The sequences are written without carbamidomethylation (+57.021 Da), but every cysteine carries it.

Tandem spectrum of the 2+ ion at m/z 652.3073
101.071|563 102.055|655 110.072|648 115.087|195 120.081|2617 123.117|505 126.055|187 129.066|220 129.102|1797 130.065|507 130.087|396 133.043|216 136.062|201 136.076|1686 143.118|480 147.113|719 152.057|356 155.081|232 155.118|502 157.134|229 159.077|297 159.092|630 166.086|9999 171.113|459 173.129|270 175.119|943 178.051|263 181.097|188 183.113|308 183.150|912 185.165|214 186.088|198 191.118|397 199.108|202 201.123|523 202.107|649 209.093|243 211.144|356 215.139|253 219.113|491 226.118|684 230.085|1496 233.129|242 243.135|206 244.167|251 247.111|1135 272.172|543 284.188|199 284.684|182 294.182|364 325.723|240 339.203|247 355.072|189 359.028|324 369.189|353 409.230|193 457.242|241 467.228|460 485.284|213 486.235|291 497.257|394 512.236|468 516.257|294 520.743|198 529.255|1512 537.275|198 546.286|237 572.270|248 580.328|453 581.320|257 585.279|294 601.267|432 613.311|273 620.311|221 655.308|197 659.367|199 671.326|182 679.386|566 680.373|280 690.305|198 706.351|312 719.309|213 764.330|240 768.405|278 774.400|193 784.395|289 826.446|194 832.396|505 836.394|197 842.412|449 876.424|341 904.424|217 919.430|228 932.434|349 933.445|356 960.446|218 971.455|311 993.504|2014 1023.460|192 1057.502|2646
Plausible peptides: {"VM[+15.9949]PQLM[+15.9949]DYFK": "near certain, 99%"}
Calculated monoisotopic mass: 1302.5988 Da; Error: +0.9 ppm; Matched intensity: 36%; Backbone bonds with an ion: 8 of 9; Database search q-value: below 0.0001; Precursor neutral mass: 1302.600 Da; Order taken from the database: V1-M2
Labelled peaks:
mz,ion
147.113,y1
294.182,y2
457.242,y3
572.270,y4
719.309,y5
832.396,y6
960.446,y7
1057.502,y8
529.255,y8^2
247.111,b2
129.102,y1-H2O
130.087,y1-NH3
655.308,y5-CH4SO
993.504,y8-CH4SO
497.257,y8-CH4SO^2
520.743,y8-NH3^2
183.113,b2-CH4SO
219.113,a2
620.311,parent-CH4SO^2
339.203,int. PQL
486.235,int. M[+15.9949]PQL
601.267,int. PQLM[+15.9949]D
764.330,int. PQLM[+15.9949]DY
101.071,immonium Q
120.081,immonium F
136.076,immonium Y

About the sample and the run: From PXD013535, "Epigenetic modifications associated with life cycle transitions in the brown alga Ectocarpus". organism=Ectocarpus siliculosus. Sample conditions: strain: Ec32; material: histones from isolated nuclei; extract: acid-extracted histones, SDS-PAGE gel band, protease digest. The protease used was trypsin. Instrument: Q Exactive HF-X, HCD.